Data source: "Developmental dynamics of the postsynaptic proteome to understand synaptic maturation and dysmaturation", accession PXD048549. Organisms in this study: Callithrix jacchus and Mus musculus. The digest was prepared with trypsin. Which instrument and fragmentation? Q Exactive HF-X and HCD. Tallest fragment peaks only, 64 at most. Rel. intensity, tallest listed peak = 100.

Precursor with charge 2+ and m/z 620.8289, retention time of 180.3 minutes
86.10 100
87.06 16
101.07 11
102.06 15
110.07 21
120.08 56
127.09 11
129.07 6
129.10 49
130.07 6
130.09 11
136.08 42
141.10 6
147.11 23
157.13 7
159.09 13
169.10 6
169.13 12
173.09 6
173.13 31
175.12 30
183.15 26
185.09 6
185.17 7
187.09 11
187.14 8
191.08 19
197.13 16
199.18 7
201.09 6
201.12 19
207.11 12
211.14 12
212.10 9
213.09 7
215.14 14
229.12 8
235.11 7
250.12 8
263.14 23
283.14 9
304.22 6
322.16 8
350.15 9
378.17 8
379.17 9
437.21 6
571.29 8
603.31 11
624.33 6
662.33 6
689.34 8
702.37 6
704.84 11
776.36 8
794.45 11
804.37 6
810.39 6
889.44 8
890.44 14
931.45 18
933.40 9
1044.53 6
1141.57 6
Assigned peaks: y1 = 175.12, y5 = 603.31, y6 = 702.37, y8 = 931.45, y9 = 1044.53, y10 = 1141.57, y10++ = 571.29, b2 = 197.13, a2 = 169.13, immonium L/I = 86.10, immonium N = 87.06, immonium E = 102.06
Proposed sequence: VPINDVLAEDR (confidence 99%)
Calculated mass: 1239.6459 Da
Precursor error: -2.1 ppm
Matched intensity: 27%
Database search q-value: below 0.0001
Protein match: Mitochondrial ribosomal protein S22 (MRPS22, A0A5F4WA84)